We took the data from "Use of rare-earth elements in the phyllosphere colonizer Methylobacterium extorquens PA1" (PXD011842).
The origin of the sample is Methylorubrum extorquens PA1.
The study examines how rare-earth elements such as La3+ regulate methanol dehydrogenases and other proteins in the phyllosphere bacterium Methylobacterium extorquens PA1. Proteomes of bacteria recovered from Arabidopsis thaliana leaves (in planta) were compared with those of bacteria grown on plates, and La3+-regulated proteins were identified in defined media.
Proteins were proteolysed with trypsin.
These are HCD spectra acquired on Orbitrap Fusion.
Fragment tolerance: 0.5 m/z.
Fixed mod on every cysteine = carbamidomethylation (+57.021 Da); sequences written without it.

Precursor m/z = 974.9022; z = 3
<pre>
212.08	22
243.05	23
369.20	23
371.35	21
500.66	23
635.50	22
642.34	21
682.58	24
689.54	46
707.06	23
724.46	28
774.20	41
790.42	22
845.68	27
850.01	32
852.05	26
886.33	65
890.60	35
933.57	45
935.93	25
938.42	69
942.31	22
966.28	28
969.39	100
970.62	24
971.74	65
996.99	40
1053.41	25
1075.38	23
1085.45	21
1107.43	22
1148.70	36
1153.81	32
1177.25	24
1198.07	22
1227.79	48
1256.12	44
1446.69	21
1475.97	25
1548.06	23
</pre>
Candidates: {"VAEAVAAATRPVILIAHSLGVVAAVEAAPR": "possible, 60%", "something else": "possible, 40%"}
Observed mass: 2921.685 Da
Annotation:
<pre>
212.08	22 <none>
243.05	23 <none>
369.20	23 <none>
371.35	21 <b4>
500.66	23 <none>
635.50	22 <none>
642.34	21 <y6>
682.58	24 <none>
689.54	46 <none>
707.06	23 <none>
724.46	28 <y15^2>
774.20	41 <b16^2>
790.42	22 <none>
845.68	27 <none>
850.01	32 <none>
852.05	26 <none>
886.33	65 <b18^2>
890.60	35 <none>
933.57	45 <b19-H2O^2>
935.93	25 <none>
938.42	69 <none>
942.31	22 <y29^3 or b19^2>
966.28	28 <none>
969.39	100 <none>
970.62	24 <none>
971.74	65 <none>
996.99	40 <none>
1053.41	25 <none>
1075.38	23 <none>
1085.45	21 <none>
1107.43	22 <none>
1148.70	36 <none>
1153.81	32 <none>
1177.25	24 <none>
1198.07	22 <none>
1227.79	48 <none>
1256.12	44 <none>
1446.69	21 <none>
1475.97	25 <b15>
1548.06	23 <none>
</pre>